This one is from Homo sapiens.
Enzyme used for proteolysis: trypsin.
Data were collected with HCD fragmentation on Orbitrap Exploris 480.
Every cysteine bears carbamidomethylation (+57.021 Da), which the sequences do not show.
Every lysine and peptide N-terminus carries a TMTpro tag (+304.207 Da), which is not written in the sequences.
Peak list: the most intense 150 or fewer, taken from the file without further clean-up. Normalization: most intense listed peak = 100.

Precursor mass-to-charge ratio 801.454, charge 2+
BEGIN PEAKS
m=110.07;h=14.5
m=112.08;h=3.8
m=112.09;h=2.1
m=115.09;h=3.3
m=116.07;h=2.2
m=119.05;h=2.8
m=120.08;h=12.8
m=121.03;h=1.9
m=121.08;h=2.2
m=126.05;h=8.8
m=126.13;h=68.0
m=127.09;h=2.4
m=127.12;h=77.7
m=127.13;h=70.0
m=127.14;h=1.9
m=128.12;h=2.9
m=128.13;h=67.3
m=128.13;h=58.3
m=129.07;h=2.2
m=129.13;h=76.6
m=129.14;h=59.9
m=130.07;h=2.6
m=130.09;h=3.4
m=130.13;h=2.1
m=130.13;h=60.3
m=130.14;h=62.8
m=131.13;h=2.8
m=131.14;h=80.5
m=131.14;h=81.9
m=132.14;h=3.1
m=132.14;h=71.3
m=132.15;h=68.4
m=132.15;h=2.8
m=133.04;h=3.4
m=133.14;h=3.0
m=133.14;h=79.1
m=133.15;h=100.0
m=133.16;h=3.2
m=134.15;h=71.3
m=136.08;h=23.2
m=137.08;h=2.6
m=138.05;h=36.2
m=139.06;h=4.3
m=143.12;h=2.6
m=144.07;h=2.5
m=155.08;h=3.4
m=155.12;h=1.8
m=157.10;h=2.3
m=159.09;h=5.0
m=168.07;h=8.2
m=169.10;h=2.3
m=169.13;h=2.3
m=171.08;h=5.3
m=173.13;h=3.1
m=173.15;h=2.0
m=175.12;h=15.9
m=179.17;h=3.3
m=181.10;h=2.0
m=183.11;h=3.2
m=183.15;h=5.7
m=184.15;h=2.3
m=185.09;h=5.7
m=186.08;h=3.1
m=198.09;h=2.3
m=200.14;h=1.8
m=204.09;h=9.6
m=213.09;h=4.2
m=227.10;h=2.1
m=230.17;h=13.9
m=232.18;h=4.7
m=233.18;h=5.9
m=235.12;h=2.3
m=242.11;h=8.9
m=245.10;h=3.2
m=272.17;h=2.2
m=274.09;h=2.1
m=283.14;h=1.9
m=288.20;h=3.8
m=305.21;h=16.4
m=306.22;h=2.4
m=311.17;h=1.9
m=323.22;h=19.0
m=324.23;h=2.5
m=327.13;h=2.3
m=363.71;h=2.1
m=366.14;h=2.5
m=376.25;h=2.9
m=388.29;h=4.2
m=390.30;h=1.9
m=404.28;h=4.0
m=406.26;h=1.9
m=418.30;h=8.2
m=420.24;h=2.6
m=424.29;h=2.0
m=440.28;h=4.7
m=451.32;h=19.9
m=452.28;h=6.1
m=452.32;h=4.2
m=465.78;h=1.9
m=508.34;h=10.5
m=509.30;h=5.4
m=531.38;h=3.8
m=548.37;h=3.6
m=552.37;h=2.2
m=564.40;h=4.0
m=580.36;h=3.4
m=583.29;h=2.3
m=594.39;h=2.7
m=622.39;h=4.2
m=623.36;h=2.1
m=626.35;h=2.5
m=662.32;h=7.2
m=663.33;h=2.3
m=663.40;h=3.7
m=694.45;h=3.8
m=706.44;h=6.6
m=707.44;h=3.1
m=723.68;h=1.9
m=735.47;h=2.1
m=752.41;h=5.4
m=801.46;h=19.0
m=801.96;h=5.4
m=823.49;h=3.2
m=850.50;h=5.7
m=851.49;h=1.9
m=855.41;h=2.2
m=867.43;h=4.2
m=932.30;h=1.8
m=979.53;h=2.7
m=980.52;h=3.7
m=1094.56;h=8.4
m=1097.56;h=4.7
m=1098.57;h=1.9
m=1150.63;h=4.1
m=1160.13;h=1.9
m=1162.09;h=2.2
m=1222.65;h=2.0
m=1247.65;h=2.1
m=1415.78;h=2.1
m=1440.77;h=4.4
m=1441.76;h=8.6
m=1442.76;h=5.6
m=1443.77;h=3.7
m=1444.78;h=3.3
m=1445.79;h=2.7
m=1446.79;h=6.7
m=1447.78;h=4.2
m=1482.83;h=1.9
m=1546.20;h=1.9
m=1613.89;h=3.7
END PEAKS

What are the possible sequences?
{"FGLLDEDGK": "near certain, 99%"}

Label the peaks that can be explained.
120.08 imm. F, 121.08 imm. F+i, 126.13 reporter, 127.12 reporter, 127.13 reporter, 127.14 reporter, 128.12 reporter, 128.13 reporter, 128.13 reporter, 129.13 reporter, 129.14 reporter, 130.13 reporter, 130.13 reporter, 130.14 reporter, 131.13 reporter, 131.14 reporter, 131.14 reporter, 132.14 reporter, 132.14 reporter, 132.15 reporter, 132.15 reporter, 133.14 reporter, 133.14 reporter, 133.15 reporter, 133.16 reporter, 134.15 reporter, 305.21 tag ion, 306.22 tag ion+i, 424.29 a(1), 451.32 y(1), 452.28 b(1), 452.32 y(1)+i, 508.34 y(2), 509.30 b(2), 594.39 a(3), 622.39 b(3), 623.36 y(3), 735.47 b(4), 752.41 y(4), 801.46 parent²⁺, 801.96 parent²⁺+i, 850.50 b(5), 851.49 b(5)+i, 867.43 y(5), 979.53 b(6), 980.52 y(6), 1094.56 b(7), 1150.63 y(8)

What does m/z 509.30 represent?
Peak m/z 509.30 -> b(2): the first 2 residues (FG), charge 1+.

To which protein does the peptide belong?
Complement C4-A (C4A, P0C0L4), residues 284 to 292; the same sequence is also encoded elsewhere (other genes: 1).

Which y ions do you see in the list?
y1, y2, y3, y4, y5, y6 and y8.

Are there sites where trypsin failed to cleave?
Missed cleavages: none.